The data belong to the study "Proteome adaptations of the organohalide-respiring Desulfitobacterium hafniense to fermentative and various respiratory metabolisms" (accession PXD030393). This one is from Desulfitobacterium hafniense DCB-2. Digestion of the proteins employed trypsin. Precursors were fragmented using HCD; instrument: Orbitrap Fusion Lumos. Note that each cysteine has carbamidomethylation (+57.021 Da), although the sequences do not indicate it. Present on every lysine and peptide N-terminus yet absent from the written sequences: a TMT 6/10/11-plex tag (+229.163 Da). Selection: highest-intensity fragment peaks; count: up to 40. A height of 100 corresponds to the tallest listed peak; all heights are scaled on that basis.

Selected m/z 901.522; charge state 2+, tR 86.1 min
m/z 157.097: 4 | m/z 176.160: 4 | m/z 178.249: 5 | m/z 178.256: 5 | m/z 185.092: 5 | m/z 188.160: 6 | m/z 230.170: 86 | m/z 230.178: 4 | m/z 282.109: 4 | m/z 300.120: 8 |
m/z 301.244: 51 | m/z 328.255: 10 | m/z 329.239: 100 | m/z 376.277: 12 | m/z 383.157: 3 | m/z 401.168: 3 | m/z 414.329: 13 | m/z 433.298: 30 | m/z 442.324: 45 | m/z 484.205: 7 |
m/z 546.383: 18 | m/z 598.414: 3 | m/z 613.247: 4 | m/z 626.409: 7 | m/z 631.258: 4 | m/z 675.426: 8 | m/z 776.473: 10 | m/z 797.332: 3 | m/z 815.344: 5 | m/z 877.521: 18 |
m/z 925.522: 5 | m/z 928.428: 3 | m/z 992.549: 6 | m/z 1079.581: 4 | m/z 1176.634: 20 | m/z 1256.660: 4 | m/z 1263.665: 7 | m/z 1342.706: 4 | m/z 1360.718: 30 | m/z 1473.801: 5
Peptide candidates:
1. VIPSPSDTTEIGK (prob. 0.99)
Matched intensity: 91%
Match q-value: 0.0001
Protein: tryptophan synthase (Dhaf_0861, B8FX38)
Species: Desulfitobacterium hafniense
Measured neutral mass: 1801.029 Da
Residues the ladder does not order: none
Ion assignments: 157.097 internal PS-CO, 185.092 internal PS, 230.170 cleaved tag, 282.109 internal PSD-H2O, 300.120 internal PSD, 301.244 a1, 329.239 b1, 376.277 y1, 401.168 internal PSDT, 414.329 a2, 433.298 y2, 442.324 b2, 484.205 internal PSPSD, 546.383 y3, 598.414 a4, 626.409 b4, 631.258 internal PSDTTE, 675.426 y4, 776.473 y5, 877.521 y6, 925.522 b7, 992.549 y7, 1079.581 y8, 1176.634 y9, 1256.660 b10, 1263.665 y10, 1342.706 y11-H2O, 1360.718 y11, 1473.801 y12